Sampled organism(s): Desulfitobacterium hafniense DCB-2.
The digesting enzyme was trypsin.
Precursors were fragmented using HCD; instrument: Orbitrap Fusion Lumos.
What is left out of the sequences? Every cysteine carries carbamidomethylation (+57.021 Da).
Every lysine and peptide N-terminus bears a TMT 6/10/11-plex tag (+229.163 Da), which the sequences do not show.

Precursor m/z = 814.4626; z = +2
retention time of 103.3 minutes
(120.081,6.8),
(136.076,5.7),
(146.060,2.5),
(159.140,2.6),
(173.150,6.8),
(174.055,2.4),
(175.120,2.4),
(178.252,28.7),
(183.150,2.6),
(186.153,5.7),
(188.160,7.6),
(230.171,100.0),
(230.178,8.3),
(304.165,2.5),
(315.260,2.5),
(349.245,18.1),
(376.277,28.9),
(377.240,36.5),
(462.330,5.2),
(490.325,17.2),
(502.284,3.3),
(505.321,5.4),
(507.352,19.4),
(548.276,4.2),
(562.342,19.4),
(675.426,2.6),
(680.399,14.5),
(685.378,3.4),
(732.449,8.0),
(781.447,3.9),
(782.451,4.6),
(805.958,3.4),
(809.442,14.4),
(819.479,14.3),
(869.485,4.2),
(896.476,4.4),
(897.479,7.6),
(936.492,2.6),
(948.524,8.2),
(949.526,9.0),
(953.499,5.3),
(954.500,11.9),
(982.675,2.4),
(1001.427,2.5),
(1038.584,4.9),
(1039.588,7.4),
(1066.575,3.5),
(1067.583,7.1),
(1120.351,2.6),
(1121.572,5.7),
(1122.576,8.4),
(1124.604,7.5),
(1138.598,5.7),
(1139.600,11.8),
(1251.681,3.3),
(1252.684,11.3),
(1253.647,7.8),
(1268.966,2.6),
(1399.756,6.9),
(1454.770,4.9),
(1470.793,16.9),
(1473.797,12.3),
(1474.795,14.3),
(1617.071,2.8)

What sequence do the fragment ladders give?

Taking the precursor at m/z 814.4626 with its charge of 2+, we get a neutral mass of 1626.911 Da.

y ladder as read from the C-terminus, with water plus a proton (19.018) as the base:
y1 376.277: +357.259 = K(+229.16)
y2 505.321: +129.044 = E
y3 562.342: +57.021 = G
y4 675.426: +113.084 = L/I
y5 732.449: +57.023 = G
y6 819.479: +87.030 = S
y7 948.524: +129.045 = E
y8 1138.598: +190.074 = W(+3.99)
y9 1251.681: +113.083 = L/I
From the final y ion to the whole peptide (MH+): 376.24 = F with the terminal +229.16

The b ladder begins at 1.007 (a proton) and is read from the N-terminus:
b1 377.240: +376.233 = F with the terminal +229.16
b2 490.325: +113.085 = L/I
b3 680.399: +190.074 = W(+3.99)
b4 809.442: +129.043 = E
b5 896.476: +87.034 = S
b6 953.499: +57.023 = G
b7 1066.575: +113.076 = L/I
Delta mass, final b ion to full peptide (MH+ minus water): 543.33 = a gap that fits K(+229.16) + W (order open)

The matched sequence, FLW(+3.99)ESGLGEK, has a theoretical mass of 1626.902 Da. Caveat: nothing in these steps tells L from I.

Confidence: good
Labelled peaks: imm. F 120.081; intact tag 230.171; a_1+ 349.245; y_1+ 376.277; b_1+ 377.240; a_2+ 462.330; b_2+ 490.325; y_2+ 505.321; y_3+ 562.342; y_4+ 675.426; b_3+ 680.399; y_5+ 732.449; a_4+ 781.447; b_4+ 809.442; y_6+ 819.479; b_5+ 896.476; y_7+ 948.524; y_7+ 13C 949.526; b_6+ 953.499; a_7+ 1038.584; b_7+ 1066.575; y_8-NH3+ 1121.572; y_8+ 1138.598; y_9+ 1251.681